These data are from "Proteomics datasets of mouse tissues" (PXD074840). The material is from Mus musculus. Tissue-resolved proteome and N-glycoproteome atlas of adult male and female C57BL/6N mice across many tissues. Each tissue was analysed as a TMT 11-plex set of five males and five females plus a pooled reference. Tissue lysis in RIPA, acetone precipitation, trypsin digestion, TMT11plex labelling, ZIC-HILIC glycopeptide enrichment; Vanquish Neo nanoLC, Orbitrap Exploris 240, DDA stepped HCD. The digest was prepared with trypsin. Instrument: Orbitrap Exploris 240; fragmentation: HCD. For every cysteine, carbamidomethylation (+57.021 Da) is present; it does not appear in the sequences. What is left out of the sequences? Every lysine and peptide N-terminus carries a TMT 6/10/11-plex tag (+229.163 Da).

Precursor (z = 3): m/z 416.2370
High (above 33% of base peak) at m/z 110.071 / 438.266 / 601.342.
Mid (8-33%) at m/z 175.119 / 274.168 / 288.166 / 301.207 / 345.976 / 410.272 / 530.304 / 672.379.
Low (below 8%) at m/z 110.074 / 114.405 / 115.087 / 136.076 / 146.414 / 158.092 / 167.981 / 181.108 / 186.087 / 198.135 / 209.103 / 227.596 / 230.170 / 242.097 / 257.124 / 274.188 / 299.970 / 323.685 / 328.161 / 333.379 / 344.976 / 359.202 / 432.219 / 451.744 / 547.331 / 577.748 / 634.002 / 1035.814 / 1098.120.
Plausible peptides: {"AHHAAGQAVR": 0.99}
PTMs: only the fixed ones
Chemical formula: C50[13C]4H88N19[15N]O14
Theoretical neutral mass: 1245.6893 Da
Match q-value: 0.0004
Residues the ladder does not order: G6-Q7
Assigned peaks: [(175.119, "y1"), (274.188, "y2"), (530.304, "y5"), (601.342, "y6"), (672.379, "y7"), (301.207, "b1"), (438.266, "b2"), (288.166, "b3²⁺"), (323.685, "b4²⁺"), (359.202, "b5²⁺"), (451.744, "b7²⁺"), (158.092, "y1-NH3"), (410.272, "a2"), (547.331, "a3"), (181.108, "int(HA-CO)"), (186.087, "int(GQ)"), (209.103, "int(HA)"), (257.124, "int(AGQ)"), (328.161, "int(AAGQ)"), (110.071, "imm H"), (230.170, "cleaved tag")]